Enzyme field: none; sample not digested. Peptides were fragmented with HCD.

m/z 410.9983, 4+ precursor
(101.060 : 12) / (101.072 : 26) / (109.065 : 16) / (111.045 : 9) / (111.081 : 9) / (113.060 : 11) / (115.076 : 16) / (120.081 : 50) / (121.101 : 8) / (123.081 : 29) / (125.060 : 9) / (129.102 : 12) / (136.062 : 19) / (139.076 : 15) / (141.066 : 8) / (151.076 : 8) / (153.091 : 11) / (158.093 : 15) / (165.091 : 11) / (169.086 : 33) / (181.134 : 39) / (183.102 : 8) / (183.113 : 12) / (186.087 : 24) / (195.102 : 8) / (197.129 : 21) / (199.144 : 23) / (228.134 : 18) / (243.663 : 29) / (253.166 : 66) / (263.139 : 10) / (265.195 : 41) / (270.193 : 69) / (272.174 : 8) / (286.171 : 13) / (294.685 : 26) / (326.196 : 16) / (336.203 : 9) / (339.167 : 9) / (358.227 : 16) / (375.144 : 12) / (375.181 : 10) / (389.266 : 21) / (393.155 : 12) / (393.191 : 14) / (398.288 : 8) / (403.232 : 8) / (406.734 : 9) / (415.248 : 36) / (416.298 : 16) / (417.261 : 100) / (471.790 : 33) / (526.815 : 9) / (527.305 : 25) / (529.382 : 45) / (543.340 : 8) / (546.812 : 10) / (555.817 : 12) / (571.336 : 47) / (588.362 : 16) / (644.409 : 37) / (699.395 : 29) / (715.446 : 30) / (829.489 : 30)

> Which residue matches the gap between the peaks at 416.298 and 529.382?
The residue matching the gap of 113.084 is leucine or isoleucine (L/I), residue mass 113.084.

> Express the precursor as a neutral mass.
The value is 1639.964 Da, the product of (m/z − 1.00728) and 4.

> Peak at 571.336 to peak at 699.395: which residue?
A gap of 128.059 fits glutamine (Q), residue mass 128.059.

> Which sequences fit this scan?
LRFPGQLNADLRKL
Confidence: very high

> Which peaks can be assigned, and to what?
416.298: y3
529.382: y4
265.195: y4++
644.409: y5
715.446: y6
358.227: y6++
829.489: y7
415.248: y7++
471.790: y8++
270.193: b2
417.261: b3
571.336: b5
286.171: b5++
699.395: b6
398.288: y3-H2O
526.815: y9-H2O++
527.305: y9-NH3++
555.817: y10-NH3++
253.166: b2-NH3
389.266: a3
543.340: a5
158.093: int. GQ-CO
186.087: int. GQ
228.134: int. LN
101.072: imm(Q)
120.081: imm(F)